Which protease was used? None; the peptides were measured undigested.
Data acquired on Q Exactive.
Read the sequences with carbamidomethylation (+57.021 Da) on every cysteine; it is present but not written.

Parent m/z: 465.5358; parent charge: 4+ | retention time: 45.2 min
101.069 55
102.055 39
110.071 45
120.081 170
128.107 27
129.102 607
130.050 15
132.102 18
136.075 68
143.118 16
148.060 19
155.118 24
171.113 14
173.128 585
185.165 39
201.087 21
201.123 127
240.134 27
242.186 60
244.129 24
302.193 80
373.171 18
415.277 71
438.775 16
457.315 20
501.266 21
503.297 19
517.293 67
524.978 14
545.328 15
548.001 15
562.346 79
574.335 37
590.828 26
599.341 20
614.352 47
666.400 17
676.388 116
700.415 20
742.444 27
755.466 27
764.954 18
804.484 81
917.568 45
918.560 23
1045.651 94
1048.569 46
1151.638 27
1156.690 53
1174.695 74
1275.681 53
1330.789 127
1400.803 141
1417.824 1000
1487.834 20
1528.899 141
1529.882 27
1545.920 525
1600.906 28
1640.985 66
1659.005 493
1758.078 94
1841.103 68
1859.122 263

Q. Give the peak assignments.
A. 1417.82 (y(12)), 173.13 (a(2)), 1545.92 (y(13)), 1659.01 (y(14)), 1859.12 (p), 120.08 (Imm-F), 1400.80 (y(12)-NH3), 1528.90 (y(13)-NH3), 1330.79 (y(11)), 201.12 (b(2)), 676.39 (y(5)), 1758.08 (y(15)), 804.48 (y(6)), 302.19 (y(2)), 562.35 (y(4)), 1174.70 (y(9)), 415.28 (y(3)), 1640.99 (y(14)-H2O), 242.19 (IK internal), 101.07 (Imm-Q), 1156.69 (y(9)-H2O), 917.57 (y(7)), 102.06 (Imm-E), 244.13 (SGV internal), 700.42 (y(12)-H2O^2), 503.30 (LKNF internal), 373.17 (SGVE internal), 764.95 (y(13)-NH3^2)

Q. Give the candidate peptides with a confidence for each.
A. TVIKSGVEKLKNFLQR-(-0.98) (99%)

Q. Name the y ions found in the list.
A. y2, y3, y4, y5, y6, y7, y9, y11, y12, y13, y14 and y15.

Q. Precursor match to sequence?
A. The theoretical value, m/z 465.5361, yields a relative error of -0.6 ppm.

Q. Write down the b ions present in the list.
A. b2.